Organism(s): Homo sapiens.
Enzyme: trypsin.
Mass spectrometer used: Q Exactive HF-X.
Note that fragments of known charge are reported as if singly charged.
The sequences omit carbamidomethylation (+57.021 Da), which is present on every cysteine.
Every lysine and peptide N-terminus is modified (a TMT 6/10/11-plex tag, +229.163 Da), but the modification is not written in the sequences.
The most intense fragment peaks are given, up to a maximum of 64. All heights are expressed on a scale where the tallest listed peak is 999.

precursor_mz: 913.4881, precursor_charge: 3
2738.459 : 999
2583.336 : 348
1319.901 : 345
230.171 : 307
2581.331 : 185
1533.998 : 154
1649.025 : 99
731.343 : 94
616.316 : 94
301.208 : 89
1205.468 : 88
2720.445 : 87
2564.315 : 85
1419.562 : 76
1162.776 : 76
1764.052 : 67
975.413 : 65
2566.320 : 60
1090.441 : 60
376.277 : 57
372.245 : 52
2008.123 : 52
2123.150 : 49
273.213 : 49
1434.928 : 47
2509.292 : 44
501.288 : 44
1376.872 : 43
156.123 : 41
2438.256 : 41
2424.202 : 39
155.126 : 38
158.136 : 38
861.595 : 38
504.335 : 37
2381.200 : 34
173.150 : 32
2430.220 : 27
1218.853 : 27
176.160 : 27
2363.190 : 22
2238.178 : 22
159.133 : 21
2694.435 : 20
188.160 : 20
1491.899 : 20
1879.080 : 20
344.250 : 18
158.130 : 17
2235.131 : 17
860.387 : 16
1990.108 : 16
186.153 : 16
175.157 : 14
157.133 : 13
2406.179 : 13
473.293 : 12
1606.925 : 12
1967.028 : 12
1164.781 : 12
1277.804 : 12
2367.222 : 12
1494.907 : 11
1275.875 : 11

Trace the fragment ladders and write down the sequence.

Taking the precursor at m/z 913.4881 with its charge of 3+, we get a neutral mass of 2737.442 Da.

y series, read from the C-terminus, starting from water plus a proton (19.018):
y1 376.277: +357.259 = K(+229.16)
y2 504.335: +128.058 = Q
y3 861.595: +357.260 = K(+229.16)
y4 1218.853: +357.258 = K(+229.16)
y5 1319.901: +101.048 = T
y6 1434.928: +115.027 = D
y7 1533.998: +99.070 = V
y8 1649.025: +115.027 = D
y9 1764.052: +115.027 = D
y10 1879.080: +115.028 = D
y11 2008.123: +129.043 = E
y12 2123.150: +115.027 = D
y13 2238.178: +115.028 = D
y14 2367.222: +129.044 = E
y15 2438.256: +71.034 = A
From the last y ion to the intact peptide (MH+): 300.19 = A with the terminal +229.16

Reading from the N-terminal end, the b series starts at a proton (1.007):
b1 301.208: +300.201 = A with the terminal +229.16
b2 372.245: +71.037 = A
b3 501.288: +129.043 = E
b4 616.316: +115.028 = D
b5 731.343: +115.027 = D
b6 860.387: +129.044 = E
b7 975.413: +115.026 = D
b8 1090.441: +115.028 = D
b9 1205.468: +115.027 = D
b11 1419.562: +214.094 = a gap that fits D + V (order open)
b? 2235.131: +815.569 = an unread stretch
b? 2363.190: +128.059 = Q
Delta mass, final b ion to full peptide (MH+ minus water): 357.25 = K(+229.16)

The sequence assigned to this spectrum is AAEDDEDDDVDTKKQK, and its computed mass is 2737.443 Da.

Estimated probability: 99%
Marked peaks:
ion	m/z
y1	376.277
y2	504.335
y3	861.595
y4	1218.853
y5	1319.901
y6	1434.928
y7	1533.998
y8	1649.025
y9	1764.052
y10	1879.080
y11	2008.123
y12	2123.150
y13	2238.178
y14	2367.222
y15	2438.256
b1	301.208
b2	372.245
b3	501.288
b4	616.316
b5	731.343
b6	860.387
b7	975.413
b8	1090.441
b9	1205.468
b11	1419.562
b14	2235.131
b15	2363.190
y11-H2O	1990.108
a1	273.213
a2	344.250
a3	473.293
precursor	2738.459
cleaved tag	230.171